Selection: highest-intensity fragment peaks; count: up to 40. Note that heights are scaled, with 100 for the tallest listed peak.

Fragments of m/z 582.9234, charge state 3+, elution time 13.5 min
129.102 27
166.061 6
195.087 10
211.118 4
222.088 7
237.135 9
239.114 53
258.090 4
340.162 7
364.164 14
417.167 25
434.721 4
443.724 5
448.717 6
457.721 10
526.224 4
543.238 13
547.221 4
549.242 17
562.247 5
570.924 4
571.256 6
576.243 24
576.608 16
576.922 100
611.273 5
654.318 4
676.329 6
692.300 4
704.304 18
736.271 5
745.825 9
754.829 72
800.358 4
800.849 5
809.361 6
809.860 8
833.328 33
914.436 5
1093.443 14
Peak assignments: 364.164 (y3) | 576.243 (y5) | 736.271 (y6) | 833.328 (y7) | 417.167 (y7(2+)) | 1093.443 (y9) | 547.221 (y9(2+)) | 611.273 (y10(2+)) | 704.304 (y12(2+)) | 754.829 (y13(2+)) | 549.242 (y14(3+)) | 239.114 (b2) | 340.162 (b3) | 526.224 (b5) | 654.318 (b6) | 914.436 (b8) | 457.721 (b8(2+)) | 692.300 (b12(2+)) | 129.102 (y1-H2O) | 745.825 (y13-H2O(2+)) | 448.717 (b8-H2O(2+)) | 211.118 (a2) | 576.922 (parent-H2O(3+)) | 258.090 (int. PC[+57.0215])
First choice: THTGEKPYPC[+57.0215]PDC[+57.0215]GK
ID confidence: very strong, 99%
Modified residues: carbamidomethylation on C10 and carbamidomethylation on C13 | Monoisotopic mass: 1745.7501 Da | Matched intensity: 80% | Bond coverage: 9 of 14

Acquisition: Fragmented by HCD. The peptides are synthetic standards.